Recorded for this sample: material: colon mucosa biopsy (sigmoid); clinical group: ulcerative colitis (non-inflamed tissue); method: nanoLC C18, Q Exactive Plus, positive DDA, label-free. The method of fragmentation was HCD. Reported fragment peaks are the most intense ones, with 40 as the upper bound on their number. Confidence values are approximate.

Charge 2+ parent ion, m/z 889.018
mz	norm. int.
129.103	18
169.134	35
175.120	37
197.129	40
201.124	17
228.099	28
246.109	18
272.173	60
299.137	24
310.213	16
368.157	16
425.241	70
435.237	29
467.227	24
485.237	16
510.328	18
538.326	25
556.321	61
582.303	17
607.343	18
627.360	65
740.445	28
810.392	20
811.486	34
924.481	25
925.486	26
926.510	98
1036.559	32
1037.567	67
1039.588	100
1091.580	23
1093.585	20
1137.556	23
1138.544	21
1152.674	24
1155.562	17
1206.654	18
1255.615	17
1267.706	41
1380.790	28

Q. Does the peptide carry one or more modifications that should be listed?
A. No modifications to list.

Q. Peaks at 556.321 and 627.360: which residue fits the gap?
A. A difference of 71.039 is observed; it matches alanine (A), residue mass 71.037.

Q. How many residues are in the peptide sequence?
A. 17 residues in total.

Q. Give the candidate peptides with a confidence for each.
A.
#1 SLPVLDLIDAIAPNAVR (99%)

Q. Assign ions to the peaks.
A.
| m/z | ion |
|---|---|
| 169.134 | internal PV-28 |
| 175.120 | y1 |
| 197.129 | internal PV |
| 201.124 | b2 |
| 310.213 | internal LPV |
| 425.241 | internal PVLD |
| 510.328 | b5 |
| 538.326 | internal PVLDL |
| 556.321 | y5 |
| 607.343 | b6-18 |
| 627.360 | y6 |
| 740.445 | y7 |
| 811.486 | y8 |
| 926.510 | y9 |
| 1039.588 | y10 |
| 1152.674 | y11 |
| 1267.706 | y12 |
| 1380.790 | y13 |

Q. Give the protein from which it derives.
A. Plastin-1 (PLS1, Q14651), residues 550 to 566.

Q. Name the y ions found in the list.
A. y1, y5, y6, y7, y8, y9, y10, y11, y12 and y13.